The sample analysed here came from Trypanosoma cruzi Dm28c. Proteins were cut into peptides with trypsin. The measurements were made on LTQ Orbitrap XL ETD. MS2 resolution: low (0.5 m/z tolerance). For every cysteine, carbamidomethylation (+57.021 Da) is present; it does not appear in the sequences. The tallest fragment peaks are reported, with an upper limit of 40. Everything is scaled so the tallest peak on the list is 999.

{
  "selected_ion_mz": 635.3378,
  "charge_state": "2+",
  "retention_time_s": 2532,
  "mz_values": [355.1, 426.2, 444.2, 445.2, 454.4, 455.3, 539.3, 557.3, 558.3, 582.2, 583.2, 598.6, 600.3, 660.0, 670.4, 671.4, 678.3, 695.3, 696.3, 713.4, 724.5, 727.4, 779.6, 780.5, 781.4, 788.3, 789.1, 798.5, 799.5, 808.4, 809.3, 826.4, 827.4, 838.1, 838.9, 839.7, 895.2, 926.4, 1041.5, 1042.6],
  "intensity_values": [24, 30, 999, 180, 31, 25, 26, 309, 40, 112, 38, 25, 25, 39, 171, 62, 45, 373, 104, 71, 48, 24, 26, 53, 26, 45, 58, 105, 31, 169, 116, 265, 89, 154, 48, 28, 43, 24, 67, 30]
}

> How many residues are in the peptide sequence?
A total of 11 residues.

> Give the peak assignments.
y4-H2O+: 426.2
y4+: 444.2
y4+ isotope: 445.2
y5-H2O+: 539.3
y5+: 557.3
y5+ isotope: 558.3
b5-H2O+: 582.2
b5+: 600.3
y6+: 670.4
y6+ isotope: 671.4
b6-H2O+: 695.3
b6+: 713.4
y7-H2O+: 780.5
y7+: 798.5
y7+ isotope: 799.5
b7-H2O+: 808.4
b7+: 826.4
b7+ isotope: 827.4
y9+: 1041.5
y9+ isotope: 1042.6

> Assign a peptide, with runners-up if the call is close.
EVDQQLLPAEK (99%)

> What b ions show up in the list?
b5, b6 and b7.